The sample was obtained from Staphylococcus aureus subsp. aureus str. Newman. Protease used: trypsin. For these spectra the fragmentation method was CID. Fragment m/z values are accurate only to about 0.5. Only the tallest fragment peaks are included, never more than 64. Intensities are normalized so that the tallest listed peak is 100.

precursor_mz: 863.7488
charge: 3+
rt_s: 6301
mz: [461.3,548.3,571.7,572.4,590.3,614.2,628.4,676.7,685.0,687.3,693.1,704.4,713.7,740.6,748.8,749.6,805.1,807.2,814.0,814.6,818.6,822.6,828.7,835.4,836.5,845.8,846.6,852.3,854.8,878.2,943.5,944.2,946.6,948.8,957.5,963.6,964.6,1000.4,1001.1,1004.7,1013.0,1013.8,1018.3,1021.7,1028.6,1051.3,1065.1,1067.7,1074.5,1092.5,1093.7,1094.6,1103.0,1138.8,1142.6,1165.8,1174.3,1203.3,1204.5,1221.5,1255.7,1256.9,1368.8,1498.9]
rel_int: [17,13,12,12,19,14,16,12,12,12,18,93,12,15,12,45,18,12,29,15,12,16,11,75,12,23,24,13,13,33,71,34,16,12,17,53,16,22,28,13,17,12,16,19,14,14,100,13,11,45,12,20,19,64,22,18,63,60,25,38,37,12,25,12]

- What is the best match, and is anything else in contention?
  IEAAYQSQK[+8.0142]DILEEQMNEFER[+10.0083]
Reliability: near certain

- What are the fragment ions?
  b_18^2+ 1065.1, y_5 704.4, y_6 835.4, b_16^2+ 943.5, y_18^2+ or b_19^2+ 1138.8, y_19^2+ 1174.3, b_20^2+ 1203.3, y_7 963.6, b_13^2+ 749.6, y_8 1092.5, y_9 1221.5, b_11 1255.7, b_15^2+ 878.2, b_14^2+ 814.0, b_12 1368.8, b_10 1142.6, b_17^2+ 1000.4, y_4 590.3, y_16^2+ 1021.7, y_17^2+ 1103.0, b_14-H2O^2+ 805.1, y_15^2+ 957.5, y_3 461.3, b_11^2+ 628.4, y_7 iso1 964.6, b_13-H2O^2+ 740.6, b_5 548.3, y_5-NH3 687.3, b_10^2+ 571.7, y_6 iso1 836.5, b_12^2+ 685.0, y_8 iso1 1093.7, b_11 iso1 1256.9

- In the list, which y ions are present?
  y3, y4, y5, y6, y7, y8, y9, y15, y16, y17 and y19.

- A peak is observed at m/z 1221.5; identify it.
  Peak at m/z 1221.5, assigned y_9: the last 9 residues (EEQMNEFER), charge 1+.

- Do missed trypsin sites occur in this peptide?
  Zero missed sites.